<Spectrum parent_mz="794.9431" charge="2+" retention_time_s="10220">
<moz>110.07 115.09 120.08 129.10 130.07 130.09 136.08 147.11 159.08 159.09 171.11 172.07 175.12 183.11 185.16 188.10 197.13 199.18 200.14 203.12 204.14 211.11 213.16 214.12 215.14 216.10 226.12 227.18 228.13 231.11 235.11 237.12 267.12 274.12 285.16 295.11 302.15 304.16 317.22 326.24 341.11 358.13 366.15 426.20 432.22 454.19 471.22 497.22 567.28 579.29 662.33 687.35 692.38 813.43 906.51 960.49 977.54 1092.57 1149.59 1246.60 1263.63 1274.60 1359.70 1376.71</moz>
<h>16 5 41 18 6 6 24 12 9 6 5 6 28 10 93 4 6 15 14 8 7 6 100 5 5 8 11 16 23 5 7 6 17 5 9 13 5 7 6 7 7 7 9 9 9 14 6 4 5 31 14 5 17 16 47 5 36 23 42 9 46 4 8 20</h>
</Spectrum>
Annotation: y1 +R = 175.12 | y2 +E = 304.16 | y3 +Q = 432.22 | y4 +F = 579.29 | y5 +I = 692.38 | y7 +IT = 906.51 | y8 +A = 977.54 | y9 +N[+0.9840] = 1092.57 | y10 +G = 1149.59 | y11 +N = 1263.63 | y12 +I = 1376.71 | b2 +LV = 213.16 | b3 +I = 326.24 | y11-NH3 = 1246.60 | y12-NH3 = 1359.70 | a2 = 185.16 | NG internal = 172.07 | IT-H2O internal = 197.13 | IN-CO internal = 200.14 | IT internal = 215.14 | IN internal = 228.13 | ING internal = 285.16 | NGN[+0.9840]A internal = 358.13 | Imm-F = 120.08
Ranking: {"LVINGN[+0.9840]AITIFQER": "confident"}
PTMs: deamidation on N6; Theoretical neutral mass: 1587.8621 Da; Matched intensity: 64%; Residues whose order the peaks leave open: L1-V2, I8-T9

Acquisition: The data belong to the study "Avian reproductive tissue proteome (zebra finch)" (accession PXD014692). Sample source (organism): Taeniopygia guttata. Sample details: run type: fraction series; extract: RIPA buffer protein extract, SDS-PAGE in-gel tryptic digest. The proteins were cleaved with trypsin. The instrument in this experiment was Q Exactive; ions were fragmented by HCD.